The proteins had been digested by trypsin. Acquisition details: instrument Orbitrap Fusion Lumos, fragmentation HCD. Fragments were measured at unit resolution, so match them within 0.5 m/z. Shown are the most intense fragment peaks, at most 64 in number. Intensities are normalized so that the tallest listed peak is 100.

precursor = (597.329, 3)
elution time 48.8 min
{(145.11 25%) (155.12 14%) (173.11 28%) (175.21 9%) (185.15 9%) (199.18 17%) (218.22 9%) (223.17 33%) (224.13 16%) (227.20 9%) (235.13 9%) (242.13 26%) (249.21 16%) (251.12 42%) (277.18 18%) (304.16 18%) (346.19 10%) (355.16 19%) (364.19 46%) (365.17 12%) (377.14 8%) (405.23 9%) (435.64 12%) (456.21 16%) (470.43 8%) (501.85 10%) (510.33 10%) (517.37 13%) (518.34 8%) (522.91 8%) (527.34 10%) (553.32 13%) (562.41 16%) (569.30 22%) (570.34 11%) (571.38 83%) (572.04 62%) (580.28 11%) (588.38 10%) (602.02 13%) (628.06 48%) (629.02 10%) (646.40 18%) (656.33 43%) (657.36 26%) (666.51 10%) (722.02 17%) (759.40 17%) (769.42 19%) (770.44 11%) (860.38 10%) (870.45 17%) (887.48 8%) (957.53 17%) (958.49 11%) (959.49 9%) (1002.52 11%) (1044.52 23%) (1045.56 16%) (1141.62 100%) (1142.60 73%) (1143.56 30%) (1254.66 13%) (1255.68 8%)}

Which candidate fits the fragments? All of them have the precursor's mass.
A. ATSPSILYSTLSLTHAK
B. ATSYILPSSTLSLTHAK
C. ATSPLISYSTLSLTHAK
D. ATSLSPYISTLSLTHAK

B, peptide ATSYILPSSTLSLTHAK. Matched b and y ions per candidate: 11 for A, 17 for B, 12 for C and 11 for D.

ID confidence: 0.99
Peak identities: 1141.62 y11 | 571.38 y11²⁺ | 1142.60 y11 isotope | 628.06 y12²⁺ | 656.33 y6 | 173.11 b2 | 242.13 b3-H2O | 145.11 a2 | 1044.52 y10 | 569.30 y5 | 769.42 y7 | 355.16 y3 | 870.45 y8 | 957.53 y9 | 456.21 y4 | 562.41 y11-H2O²⁺ | 1045.56 y10 isotope | 155.12 b2-H2O | 1254.66 y12 | 435.64 y8²⁺ | 770.44 y7 isotope | 958.49 y9 isotope | 218.22 y2 | 405.23 b4-H2O | 1255.68 y12 isotope | 522.91 y10²⁺ | 470.43 y9-H2O²⁺